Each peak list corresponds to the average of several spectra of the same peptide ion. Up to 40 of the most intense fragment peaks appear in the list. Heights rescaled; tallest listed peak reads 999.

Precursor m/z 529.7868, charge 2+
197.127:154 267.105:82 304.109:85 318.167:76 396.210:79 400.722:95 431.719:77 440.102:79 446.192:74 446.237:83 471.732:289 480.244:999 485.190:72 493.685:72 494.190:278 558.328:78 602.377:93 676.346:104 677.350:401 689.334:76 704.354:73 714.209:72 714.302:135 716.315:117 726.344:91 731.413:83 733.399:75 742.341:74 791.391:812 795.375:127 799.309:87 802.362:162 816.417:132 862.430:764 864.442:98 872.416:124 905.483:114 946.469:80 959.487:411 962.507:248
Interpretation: VPANLC[+57.0215]ASVK
P(correct): 99%
Close rivals: none
Theoretical neutral mass: 1057.5590 Da
Cleavages seen: 5 of 9
Fragment assignments:
- y6, 677.350
- y7, 791.391
- y7++, 396.210
- y8, 862.430
- y8++, 431.719
- y9, 959.487
- y9++, 480.244
- b2, 197.127
- b7, 726.344
- y9-NH3++, 471.732
- b8-H2O, 795.375

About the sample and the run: The sample was taken from Zea mays. Ions fragmented via CID.